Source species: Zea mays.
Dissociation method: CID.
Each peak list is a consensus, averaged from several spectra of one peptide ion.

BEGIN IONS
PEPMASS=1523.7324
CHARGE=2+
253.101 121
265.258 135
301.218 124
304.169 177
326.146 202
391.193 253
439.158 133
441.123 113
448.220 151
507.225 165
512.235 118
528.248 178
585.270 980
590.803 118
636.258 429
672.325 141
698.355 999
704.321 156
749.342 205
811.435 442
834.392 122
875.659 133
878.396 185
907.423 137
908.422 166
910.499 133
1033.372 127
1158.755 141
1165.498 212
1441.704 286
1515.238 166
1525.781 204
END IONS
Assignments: 304.169: y2+ +ER | 391.193: y3+ +S | 528.248: y4+ +H | 585.270: y5+ +G | 698.355: y6+ +L | 811.435: y7+ +I | 910.499: y8+ +V | 1441.704: y12+ | 507.225: b6+ | 636.258: b7+ +E | 749.342: b8+ +I | 907.423: b10+ +SA | 1165.498: b12+ +EQ[+0.9840] | 1515.238: prec-NH3++
Match: GGAYTGEISAEQ[+0.9840]LVDIGC[+57.0215]QWVILGHSER
Est. probability: 90%
Other contenders: none
Modified residues: deamidation on Q12 and carbamidomethylation on C18 | Calculated monoisotopic mass: 3045.4502 Da | Matched intensity: 65% | Cleavages seen: 13 of 27